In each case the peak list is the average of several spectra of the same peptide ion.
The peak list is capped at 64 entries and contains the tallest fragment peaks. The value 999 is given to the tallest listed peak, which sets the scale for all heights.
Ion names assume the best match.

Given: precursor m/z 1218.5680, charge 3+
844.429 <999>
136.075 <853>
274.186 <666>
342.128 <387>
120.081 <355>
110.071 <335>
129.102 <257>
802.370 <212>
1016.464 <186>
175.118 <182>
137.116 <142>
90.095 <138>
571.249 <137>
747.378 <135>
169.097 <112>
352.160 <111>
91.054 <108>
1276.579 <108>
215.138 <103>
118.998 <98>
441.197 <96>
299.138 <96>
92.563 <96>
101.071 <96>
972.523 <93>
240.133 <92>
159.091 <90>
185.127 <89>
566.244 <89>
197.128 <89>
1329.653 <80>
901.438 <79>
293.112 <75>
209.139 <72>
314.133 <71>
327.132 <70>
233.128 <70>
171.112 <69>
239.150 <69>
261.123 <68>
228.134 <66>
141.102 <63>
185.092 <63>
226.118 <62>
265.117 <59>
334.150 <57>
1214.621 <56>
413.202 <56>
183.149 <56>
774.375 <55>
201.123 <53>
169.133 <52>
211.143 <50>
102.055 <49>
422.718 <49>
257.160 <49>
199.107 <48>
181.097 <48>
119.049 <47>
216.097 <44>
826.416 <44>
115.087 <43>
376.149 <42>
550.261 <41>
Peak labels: imm. Q (101.071) | imm. E (102.055) | imm. H (110.071) | imm. F (120.081) | imm. Y (136.075) | y1 (175.118) | int(IP-CO) (183.149) | a2 (197.128) | int(IP) (211.143) | int(PY-CO) (233.128) | y2-NH3 (257.160) | int(PY) (261.123) | int(TY) (265.117) | y2 (274.186) | int(YE) (293.112) | int(YY-CO) (299.138) | int(YY) (327.132) | int(PDE) (342.128) | int(HVD) (352.160) | int(DPY) (376.149) | y7(2+) (422.718) | int(PDEV) (441.197) | b5 (566.244) | int(PPFND) (571.249) | y6 (747.378) | a7 (774.375) | b7 (802.370) | y7-H2O (826.416) | y7 (844.429) | b8 (901.438) | y8 (972.523) | b9 (1016.464) | y10 (1214.621) | b11 (1276.579) | y11 (1329.653)
Peptide matches:
1) E(pyro)IPDEVHVDPYLCTYYYEIN(deam)NQKPPFNDVR: 80%
2) E(pyro)IPDEVHVDPYLCTYYYEINN(deam)QKPPFNDVR: 5%
These differ only in where the modification sits.
From protein: Periplasmic oligopeptide-binding protein OppA (oppA, P23843)
Residues: 285-314

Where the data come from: The sample was obtained from Escherichia coli. Precursor fragmentation: HCD.